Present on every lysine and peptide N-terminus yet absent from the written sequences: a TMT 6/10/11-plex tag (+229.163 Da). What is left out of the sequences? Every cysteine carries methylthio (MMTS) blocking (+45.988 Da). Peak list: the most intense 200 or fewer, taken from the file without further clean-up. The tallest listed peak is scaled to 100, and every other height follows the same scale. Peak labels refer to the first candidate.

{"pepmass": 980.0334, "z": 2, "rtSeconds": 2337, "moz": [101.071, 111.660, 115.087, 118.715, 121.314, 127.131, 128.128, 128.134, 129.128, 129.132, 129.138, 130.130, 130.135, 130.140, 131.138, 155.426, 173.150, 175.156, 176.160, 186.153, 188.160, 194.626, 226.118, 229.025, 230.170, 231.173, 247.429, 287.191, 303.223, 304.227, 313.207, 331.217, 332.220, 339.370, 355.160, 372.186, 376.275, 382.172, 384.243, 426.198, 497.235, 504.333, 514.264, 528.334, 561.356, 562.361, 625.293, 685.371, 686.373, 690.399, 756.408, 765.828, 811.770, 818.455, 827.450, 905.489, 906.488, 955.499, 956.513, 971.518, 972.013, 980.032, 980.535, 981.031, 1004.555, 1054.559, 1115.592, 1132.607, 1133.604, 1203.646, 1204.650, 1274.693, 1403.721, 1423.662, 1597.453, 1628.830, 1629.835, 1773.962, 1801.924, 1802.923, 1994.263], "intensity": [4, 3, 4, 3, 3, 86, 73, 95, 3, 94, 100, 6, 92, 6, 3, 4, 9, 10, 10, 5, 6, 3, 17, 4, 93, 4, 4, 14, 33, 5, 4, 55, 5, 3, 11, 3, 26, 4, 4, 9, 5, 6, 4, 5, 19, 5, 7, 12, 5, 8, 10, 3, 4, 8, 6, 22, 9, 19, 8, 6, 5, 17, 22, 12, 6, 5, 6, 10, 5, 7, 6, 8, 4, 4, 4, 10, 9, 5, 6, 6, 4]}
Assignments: 101.07 imm Q | 127.13 reporter | 128.13 reporter | 128.13 reporter | 129.13 reporter | 129.13 reporter | 129.14 reporter | 130.13 reporter | 130.14 reporter | 130.14 reporter | 131.14 reporter | 226.12 PQ internal | 230.17 intact tag | 231.17 intact tag+i | 303.22 a1 | 304.23 a1+i | 331.22 b1 | 332.22 b1+i | 355.16 PQE internal | 376.28 y1 | 426.20 PQEA internal | 497.24 PQEAA internal | 504.33 y2 | 528.33 a3 | 561.36 y3 | 562.36 y3+i | 625.29 PQEAAQ internal | 685.37 b4 | 686.37 b4+i | 690.40 y4 | 756.41 b5 | 818.46 y5 | 827.45 b6 | 905.49 y6 | 906.49 y6+i | 955.50 b7 | 971.52 precursor-17(2+) | 972.01 precursor-17(2+)+i | 980.03 precursor(2+) | 980.54 precursor(2+)+i | 981.03 precursor(2+)+2i | 1004.56 y7 | 1054.56 b8 | 1115.59 y8-17 | 1132.61 y8 | 1133.60 y8+i | 1203.65 y9 | 1204.65 y9+i | 1274.69 y10 | 1403.72 y11 | 1628.83 y13 | 1629.84 y13+i
Leading candidate: TPQEAAQVSQEGQK
Match probability: 0.99
PTMs: only the fixed ones | Chemical formula: C77[13C]8H141N21[15N]2O29 | Precursor mass error: +2.4 ppm | Share of listed intensity explained: 88% | Protein's organism: Oryctolagus cuniculus | Order taken from the database: P2-Q3

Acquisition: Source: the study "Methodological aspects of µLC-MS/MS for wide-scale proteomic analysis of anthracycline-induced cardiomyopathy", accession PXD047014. Sample origin: Oryctolagus cuniculus. The study tests whether microflow LC-MS/MS can replace nanoflow LC-MS/MS for deep TMT-based proteomics, applied to rabbit left ventricular myocardium from severe daunorubicin-induced cardiomyopathy. Three daunorubicin-treated and three saline control rabbits were TMT-labelled, pooled, and analysed after 1D or 2D (high-pH fractionation) separation. Conditions of this sample: strain: New Zealand White; material: left ventricular myocardium; tmt channels: daunorubicin-treated and saline control, 3 animals each. The proteins underwent trypsin digestion. MS/MS on Q Exactive, fragmentation by HCD.